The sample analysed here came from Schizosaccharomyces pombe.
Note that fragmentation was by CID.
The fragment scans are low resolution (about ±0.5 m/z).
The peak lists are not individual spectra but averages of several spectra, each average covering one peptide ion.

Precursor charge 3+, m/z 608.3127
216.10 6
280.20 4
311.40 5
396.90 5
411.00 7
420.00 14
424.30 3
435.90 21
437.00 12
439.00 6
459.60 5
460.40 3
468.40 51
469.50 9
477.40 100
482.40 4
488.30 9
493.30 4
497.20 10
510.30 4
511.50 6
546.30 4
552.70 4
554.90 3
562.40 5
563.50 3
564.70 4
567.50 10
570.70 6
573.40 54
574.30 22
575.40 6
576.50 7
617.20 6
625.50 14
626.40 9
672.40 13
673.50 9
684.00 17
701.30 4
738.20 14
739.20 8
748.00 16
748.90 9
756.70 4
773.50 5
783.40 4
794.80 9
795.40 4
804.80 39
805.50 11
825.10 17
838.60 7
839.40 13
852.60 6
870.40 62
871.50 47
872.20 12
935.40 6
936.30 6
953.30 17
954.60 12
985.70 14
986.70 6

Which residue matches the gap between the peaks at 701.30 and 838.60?
A residue mass of 137.06, that of histidine (H), matches the observed gap of 137.30.

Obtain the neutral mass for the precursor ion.
Computed: 1821.916 Da. Method: (m/z − 1.00728) × 3.

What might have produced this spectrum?
NTIKPFHDPTVPWDR
Posterior probability: 0.99

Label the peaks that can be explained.
477.40 is b8++ | 870.40 is y7+ | 573.40 is y4+ | 468.40 is b8-H2O++ | 804.80 is y13++ | 574.30 is y4+ iso1 | 435.90 is y7++ | 825.10 is b14++ | 684.00 is y11++ | 748.00 is y12++ | 985.70 is y8+ | 420.00 is b7++ | 672.40 is y5+ | 567.50 is b10-H2O++ | 838.60 is b7+ | 576.50 is b10++ | 216.10 is b2+ | 986.70 is y8+ iso1 | 773.50 is y6+ | 701.30 is b6+

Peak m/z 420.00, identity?
The peak at m/z 420.00 is b7++: the first 7 residues (NTIKPFH), charge 2+.

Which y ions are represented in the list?
y4, y5, y6, y7, y8, y11, y12 and y13.

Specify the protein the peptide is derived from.
Glutamate--cysteine ligase (gcs1, Q09768), residues 266 to 280.